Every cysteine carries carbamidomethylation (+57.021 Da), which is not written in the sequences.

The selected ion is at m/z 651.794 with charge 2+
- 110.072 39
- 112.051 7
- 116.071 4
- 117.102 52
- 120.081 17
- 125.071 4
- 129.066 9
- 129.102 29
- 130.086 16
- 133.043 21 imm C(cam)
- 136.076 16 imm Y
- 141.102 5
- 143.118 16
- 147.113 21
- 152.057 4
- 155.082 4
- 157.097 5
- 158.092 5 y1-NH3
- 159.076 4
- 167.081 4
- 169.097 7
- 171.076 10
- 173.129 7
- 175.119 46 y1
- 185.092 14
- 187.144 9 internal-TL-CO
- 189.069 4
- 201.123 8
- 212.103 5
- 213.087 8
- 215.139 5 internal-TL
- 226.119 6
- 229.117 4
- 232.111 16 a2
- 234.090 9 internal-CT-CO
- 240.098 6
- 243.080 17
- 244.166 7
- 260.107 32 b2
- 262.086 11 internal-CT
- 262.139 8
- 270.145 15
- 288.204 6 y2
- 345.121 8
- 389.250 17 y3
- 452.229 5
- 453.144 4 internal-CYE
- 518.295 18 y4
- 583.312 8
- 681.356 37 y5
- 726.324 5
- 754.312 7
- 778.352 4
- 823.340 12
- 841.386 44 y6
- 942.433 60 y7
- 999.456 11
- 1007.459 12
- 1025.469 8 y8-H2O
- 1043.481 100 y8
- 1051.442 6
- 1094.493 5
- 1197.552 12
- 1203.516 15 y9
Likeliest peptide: VCTTCYETLR
Probability: 99%
PTMs: only the fixed ones
Theoretical neutral mass: 1301.5744 Da
Matched intensity: 51%
Bonds covered: 9 of 9
Protein: SFRICE_017831 (LOC118273340, A0A2H1VNR4)
Precursor neutral mass: 1301.573 Da
Residues whose order the peaks leave open: none

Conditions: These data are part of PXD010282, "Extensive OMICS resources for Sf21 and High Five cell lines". Organisms in this study: Spodoptera frugiperda and Trichoplusia ni. Conditions of this sample: strain: Sf21; material: cells; extract: tryptic peptides, high pH reversed-phase prefractionated; method: MaxQuant Andromeda peak list, HCD FTMS. Proteins were proteolysed with trypsin. Multiply charged fragments may be listed at their singly charged m/z, since the data were charge-deconvoluted.